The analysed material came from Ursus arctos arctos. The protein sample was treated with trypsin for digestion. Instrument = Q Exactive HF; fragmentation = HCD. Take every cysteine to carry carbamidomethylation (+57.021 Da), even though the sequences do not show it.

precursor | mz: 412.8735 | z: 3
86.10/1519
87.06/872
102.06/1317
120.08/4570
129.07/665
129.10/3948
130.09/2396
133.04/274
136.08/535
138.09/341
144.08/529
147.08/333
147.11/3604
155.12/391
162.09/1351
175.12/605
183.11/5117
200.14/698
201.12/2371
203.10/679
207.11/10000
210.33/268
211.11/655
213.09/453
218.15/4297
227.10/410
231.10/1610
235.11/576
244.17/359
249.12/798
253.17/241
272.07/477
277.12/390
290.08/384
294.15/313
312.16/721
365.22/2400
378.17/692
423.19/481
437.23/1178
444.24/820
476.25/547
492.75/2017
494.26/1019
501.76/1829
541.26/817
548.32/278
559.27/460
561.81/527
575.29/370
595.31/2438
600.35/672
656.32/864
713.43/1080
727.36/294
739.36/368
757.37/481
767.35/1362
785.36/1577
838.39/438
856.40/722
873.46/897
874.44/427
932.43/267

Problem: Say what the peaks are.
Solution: 147.11 y1 +K, 218.15 y2 +A, 444.24 y4 +PE, 600.35 y5 +R, 713.43 y6 +L, 873.46 y7 +C, 437.23 y7++, 501.76 y8++ +E, 575.29 y9++ +F, 235.11 b2 +SF, 129.10 y1-H2O, 130.09 y1-NH3, 200.14 y2-H2O, 201.12 y2-NH3, 492.75 y8-H2O++, 207.11 a2, 227.10 int PE, 249.12 int FE-CO, 272.07 int EC-H2O, 277.12 int FE, 290.08 int EC, 559.27 int ECLR, 86.10 imm. L/I, 102.06 imm. E, 120.08 imm. F, 133.04 imm. C(cam)

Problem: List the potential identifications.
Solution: SFECLRPEAK (confidence 99%)